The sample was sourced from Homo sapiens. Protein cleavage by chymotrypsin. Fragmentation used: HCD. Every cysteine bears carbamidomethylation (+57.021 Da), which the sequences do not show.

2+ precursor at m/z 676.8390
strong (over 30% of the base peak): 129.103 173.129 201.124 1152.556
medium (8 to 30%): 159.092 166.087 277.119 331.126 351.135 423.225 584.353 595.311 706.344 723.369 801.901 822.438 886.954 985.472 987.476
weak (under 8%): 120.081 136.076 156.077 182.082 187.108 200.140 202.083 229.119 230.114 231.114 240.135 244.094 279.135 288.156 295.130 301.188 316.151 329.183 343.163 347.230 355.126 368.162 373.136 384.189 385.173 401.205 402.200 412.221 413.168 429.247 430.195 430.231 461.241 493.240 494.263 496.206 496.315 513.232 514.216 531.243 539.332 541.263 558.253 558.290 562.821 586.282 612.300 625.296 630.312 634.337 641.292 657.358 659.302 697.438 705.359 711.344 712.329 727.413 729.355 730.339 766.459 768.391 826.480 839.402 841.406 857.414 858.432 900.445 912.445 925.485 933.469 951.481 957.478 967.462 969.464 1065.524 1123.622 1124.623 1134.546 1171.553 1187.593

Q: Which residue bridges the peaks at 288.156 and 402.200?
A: Observed difference: 114.044. Matching residue: asparagine (N). Residue mass: 114.043.

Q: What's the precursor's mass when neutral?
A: The value is 1351.663 Da, the product of (m/z − 1.00728) and 2.

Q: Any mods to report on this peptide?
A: Negative.

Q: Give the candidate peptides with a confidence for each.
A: TVSNEVQTAKEF, probability 0.99

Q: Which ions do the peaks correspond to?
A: 120.081 -> immonium F; 166.087 -> y1+; 173.129 -> a2+; 187.108 -> internal VS; 200.140 -> internal AK; 201.124 -> b2+; 202.083 -> internal SN; 229.119 -> internal EV; 230.114 -> internal QT; 244.094 -> internal NE; 277.119 -> y2-H2O+; 288.156 -> b3+; 295.130 -> y2+; 301.188 -> internal TAK; 329.183 -> internal VQT; 331.126 -> internal SNE; 343.163 -> internal NEV; 384.189 -> b4-H2O+; 385.173 -> b4-NH3+; 402.200 -> b4+; 423.225 -> y3+; 429.247 -> internal QTAK; 430.195 -> internal VSNE; 430.231 -> internal TAKE; 494.263 -> y4+; 513.232 -> b5-H2O+; 514.216 -> b5-NH3+; 531.243 -> b5+; 595.311 -> y5+; 612.300 -> b6-H2O+; 630.312 -> b6+; 705.359 -> y6-H2O+; 706.344 -> y6-NH3+; 723.369 -> y6+; 822.438 -> y7+; 841.406 -> b8-H2O+; 912.445 -> b9-H2O+; 933.469 -> y8-H2O+; 951.481 -> y8+; 1065.524 -> y9+; 1134.546 -> y10-H2O+; 1152.556 -> y10+; 1187.593 -> b11+